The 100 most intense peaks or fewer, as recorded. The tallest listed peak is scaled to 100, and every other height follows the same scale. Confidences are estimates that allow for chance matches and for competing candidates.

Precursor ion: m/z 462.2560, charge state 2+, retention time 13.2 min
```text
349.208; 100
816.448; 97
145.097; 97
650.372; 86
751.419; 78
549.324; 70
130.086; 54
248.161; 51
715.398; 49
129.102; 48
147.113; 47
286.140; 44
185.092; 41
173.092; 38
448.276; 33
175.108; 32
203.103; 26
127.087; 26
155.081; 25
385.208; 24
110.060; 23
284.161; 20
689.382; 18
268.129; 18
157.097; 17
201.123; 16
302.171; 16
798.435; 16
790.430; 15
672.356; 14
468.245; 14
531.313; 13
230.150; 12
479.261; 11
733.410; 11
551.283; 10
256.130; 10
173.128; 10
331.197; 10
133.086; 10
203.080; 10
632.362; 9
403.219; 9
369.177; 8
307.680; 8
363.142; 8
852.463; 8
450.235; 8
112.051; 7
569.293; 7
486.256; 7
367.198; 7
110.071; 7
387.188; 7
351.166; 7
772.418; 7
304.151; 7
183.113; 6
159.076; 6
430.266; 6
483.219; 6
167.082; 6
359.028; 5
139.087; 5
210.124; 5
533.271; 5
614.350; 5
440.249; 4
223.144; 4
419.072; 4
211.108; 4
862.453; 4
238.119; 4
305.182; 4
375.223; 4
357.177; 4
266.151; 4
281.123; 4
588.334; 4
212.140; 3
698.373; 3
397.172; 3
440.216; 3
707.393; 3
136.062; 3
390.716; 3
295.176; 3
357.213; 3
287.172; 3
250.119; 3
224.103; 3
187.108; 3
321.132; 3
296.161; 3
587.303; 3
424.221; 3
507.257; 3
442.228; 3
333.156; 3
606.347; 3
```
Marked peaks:
- y1-H2O+, 129.102
- y1-NH3+, 130.086
- a2+, 145.097
- y1+, 147.113
- b2-H2O+, 155.081
- b2+, 173.092
- internal-TV-CO, 173.128
- internal-TT-CO, 175.108
- internal-TV-H2O, 183.113
- internal-TT-H2O, 185.092
- internal-TV, 201.123
- internal-TT, 203.103
- y2-H2O+, 230.150
- y2+, 248.161
- b3-H2O+, 256.130
- internal-TTV-H2O, 284.161
- internal-TTT-H2O, 286.140
- internal-TTV, 302.171
- internal-TTT, 304.151
- y3-H2O+, 331.197
- y3+, 349.208
- b4-H2O+, 357.177
- internal-TTTV, 403.219
- y4-H2O+, 430.266
- y4+, 448.276
- y5-H2O+, 531.313
- y5+, 549.324
- y6-H2O+, 632.362
- y6+, 650.372
- y7-H2O+, 733.410
- y7+, 751.419
- y8+, 852.463
Candidate peptides:
#1 ATTTTVTTK (near certain)
Modified residues: none | Precursor mass error: +0.3 ppm | Matched intensity: 63% | Cleavages seen: 8 of 8 | Organism: Homo sapiens | Observed mass: 922.497 Da

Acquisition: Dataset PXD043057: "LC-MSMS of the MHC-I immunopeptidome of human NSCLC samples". organism=Homo sapiens. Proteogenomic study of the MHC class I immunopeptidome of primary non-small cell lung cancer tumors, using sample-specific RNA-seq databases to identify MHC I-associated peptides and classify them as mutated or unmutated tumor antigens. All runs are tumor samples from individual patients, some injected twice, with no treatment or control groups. Experimental condition: material: lung tumor tissue; clinical group: non-small cell lung carcinoma; extract: MHC class I immunoprecipitation (W6/32), eluted peptides. The peptides went into the measurement without being digested by a protease. The data come from orbitrap.